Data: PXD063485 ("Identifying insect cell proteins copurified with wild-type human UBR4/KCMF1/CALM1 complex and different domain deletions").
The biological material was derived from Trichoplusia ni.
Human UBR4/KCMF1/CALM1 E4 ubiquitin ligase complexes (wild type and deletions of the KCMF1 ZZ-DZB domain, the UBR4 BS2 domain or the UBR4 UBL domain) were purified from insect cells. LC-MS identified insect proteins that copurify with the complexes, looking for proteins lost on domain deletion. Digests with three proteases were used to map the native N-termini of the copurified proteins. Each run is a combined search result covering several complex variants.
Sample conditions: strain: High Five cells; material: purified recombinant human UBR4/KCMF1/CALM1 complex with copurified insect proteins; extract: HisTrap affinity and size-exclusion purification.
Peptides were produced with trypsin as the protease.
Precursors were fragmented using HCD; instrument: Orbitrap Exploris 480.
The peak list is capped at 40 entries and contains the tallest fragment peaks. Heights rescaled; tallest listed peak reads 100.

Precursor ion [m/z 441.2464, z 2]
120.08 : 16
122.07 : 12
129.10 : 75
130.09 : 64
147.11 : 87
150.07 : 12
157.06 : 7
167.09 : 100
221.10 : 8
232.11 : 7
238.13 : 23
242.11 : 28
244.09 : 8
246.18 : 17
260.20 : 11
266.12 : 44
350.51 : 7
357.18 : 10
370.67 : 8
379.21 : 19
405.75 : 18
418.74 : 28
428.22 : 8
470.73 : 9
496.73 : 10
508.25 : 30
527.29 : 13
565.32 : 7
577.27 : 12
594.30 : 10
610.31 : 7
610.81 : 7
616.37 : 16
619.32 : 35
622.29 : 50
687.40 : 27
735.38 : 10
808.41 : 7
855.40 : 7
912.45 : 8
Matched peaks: {"a1+": 167.09, "y1+": 147.11, "y1-H2O+": 129.10, "y1-NH3+": 130.09, "b5+": 622.29, "b2+": 266.12, "b4+": 508.25, "y6+": 687.40, "a2+": 238.13, "b3+": 379.21, "y5+": 616.37, "y2+": 260.20, "int IEN": 357.18, "a5+": 594.30, "b6+": 735.38, "int EN": 244.09, "int AIEN": 428.22}
Best candidate: H(+57.02)AIENIK
Reliability: 0.60
Close rivals: (+57.02)-HAIENIK (0.30)
The doubt is over which residue is modified.
Precursor neutral mass: 880.478 Da